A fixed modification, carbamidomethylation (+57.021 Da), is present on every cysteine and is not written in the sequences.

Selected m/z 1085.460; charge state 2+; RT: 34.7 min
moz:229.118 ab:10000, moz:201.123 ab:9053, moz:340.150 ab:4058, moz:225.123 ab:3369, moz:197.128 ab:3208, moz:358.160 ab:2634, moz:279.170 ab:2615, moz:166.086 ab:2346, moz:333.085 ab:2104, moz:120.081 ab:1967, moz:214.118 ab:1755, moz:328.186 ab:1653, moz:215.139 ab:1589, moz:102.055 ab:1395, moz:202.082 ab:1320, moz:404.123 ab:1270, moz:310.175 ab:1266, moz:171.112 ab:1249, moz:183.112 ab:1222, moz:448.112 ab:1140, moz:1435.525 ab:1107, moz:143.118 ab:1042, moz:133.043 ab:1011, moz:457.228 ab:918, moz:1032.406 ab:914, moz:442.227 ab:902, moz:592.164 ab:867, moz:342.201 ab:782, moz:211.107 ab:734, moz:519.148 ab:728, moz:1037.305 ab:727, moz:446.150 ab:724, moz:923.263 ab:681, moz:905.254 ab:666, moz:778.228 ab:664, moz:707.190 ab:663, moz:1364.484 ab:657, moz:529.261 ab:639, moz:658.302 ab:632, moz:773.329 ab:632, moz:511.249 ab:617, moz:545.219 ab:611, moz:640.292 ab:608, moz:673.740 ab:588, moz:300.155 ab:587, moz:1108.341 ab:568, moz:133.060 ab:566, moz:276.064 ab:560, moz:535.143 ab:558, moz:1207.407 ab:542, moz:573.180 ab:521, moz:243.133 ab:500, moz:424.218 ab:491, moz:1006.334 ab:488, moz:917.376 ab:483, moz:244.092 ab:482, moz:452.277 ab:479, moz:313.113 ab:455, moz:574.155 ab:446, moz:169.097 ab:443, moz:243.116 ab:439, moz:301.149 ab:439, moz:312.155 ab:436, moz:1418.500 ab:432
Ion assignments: 166.086 y1+ | 279.170 y2+ | 229.118 b2+ | 328.186 b3+ | 442.227 b4+ | 529.261 b5+ | 658.302 b6+ | 773.329 b7+ | 917.376 b9+ | 1032.406 b10+ | 1364.484 b13+ | 1435.525 b14+ | 211.107 b2-H2O+ | 310.175 b3-H2O+ | 424.218 b4-H2O+ | 511.249 b5-H2O+ | 640.292 b6-H2O+ | 1418.500 b14-NH3+ | 102.055 a1+ | 201.123 a2+ | 143.118 internal AV-CO | 171.112 internal AV | 202.082 internal NS | 214.118 internal VN | 215.139 internal EL-CO | 225.123 internal EL-H2O | 243.133 internal EL | 244.092 internal GDA | 276.064 internal DC | 300.155 internal AVE | 301.149 internal VNS | 333.085 internal DCG | 340.150 internal ELD-H2O | 342.201 internal VEL | 358.160 internal ELD | 404.123 internal CGDA | 446.150 internal NSED | 448.112 internal DCGD | 457.228 internal VELD | 120.081 imm(F) | 133.043 imm(C(cam))
Interpretation: EVVNSEDGSDCGDAVELDLF - 99%
Molecular formula: C89H136N22O39S
Theoretical neutral mass: 2168.9056 Da
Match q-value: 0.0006
Measured neutral mass: 2168.905 Da
Cleavage: one end was not made by the enzyme
Residues whose order the peaks leave open: E1-V2, G8-S9, C11-D13, V15-D18

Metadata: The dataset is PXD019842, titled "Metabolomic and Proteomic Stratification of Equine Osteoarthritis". Sample source (organism): Equus caballus. Recorded for this sample: material: synovial fluid; extract: ProteoMiner depleted. Digestion was done with trypsin. MS instrument: Q Exactive.